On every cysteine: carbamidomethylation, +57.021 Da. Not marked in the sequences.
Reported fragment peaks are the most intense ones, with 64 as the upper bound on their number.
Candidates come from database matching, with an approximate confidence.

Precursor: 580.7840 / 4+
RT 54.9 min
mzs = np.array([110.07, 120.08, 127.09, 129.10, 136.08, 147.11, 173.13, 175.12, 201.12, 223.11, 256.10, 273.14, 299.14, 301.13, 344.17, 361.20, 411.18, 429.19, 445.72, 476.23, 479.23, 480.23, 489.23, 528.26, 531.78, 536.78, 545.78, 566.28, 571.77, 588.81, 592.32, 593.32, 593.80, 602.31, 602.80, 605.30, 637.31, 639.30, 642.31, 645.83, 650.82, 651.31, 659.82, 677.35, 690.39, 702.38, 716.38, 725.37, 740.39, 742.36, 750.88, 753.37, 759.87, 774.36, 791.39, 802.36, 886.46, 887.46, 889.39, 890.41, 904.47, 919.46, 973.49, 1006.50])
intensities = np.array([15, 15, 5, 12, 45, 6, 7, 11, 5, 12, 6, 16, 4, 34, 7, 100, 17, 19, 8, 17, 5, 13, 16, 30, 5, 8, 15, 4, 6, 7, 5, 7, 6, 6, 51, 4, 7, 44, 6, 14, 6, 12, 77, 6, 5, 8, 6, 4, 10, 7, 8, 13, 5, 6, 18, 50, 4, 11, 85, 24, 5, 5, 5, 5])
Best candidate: HYQVPQHSLNNLSYYDWR
Confidence: near certain
Chemical formula: C106H146N30O30
Error: +10.7 ppm
Bond coverage: 15 of 17
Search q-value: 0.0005
Neutral mass: 2319.107 Da
Residues the ladder does not order: H1-Y2, P5-Q6
Fragment matches: imm(H) at 110.07, imm(Y) at 136.08, int(SL-CO) at 173.13, y1 at 175.12, int(SL) at 201.12, a2 at 273.14, b2 at 301.13, y2-NH3 at 344.17, y2 at 361.20, b3-H2O at 411.18, b3 at 429.19, b7(2+) at 445.72, y3 at 476.23, b8-H2O(2+) at 480.23, b8(2+) at 489.23, b4 at 528.26, b9-H2O(2+) at 536.78, b9(2+) at 545.78, b10-H2O(2+) at 593.80, b10(2+) at 602.80, y4 at 639.30, b11-H2O(2+) at 650.82, b11-NH3(2+) at 651.31, b11(2+) at 659.82, int(PQHSLN) at 677.35, b12(2+) at 716.38, b13-H2O(2+) at 750.88, b6 at 753.37, b13(2+) at 759.87, y5 at 802.36, y6 at 889.39

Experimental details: The peptides come from proteins digested with trypsin. Tandem mass spectra were obtained on Orbitrap Fusion Lumos by means of HCD fragmentation.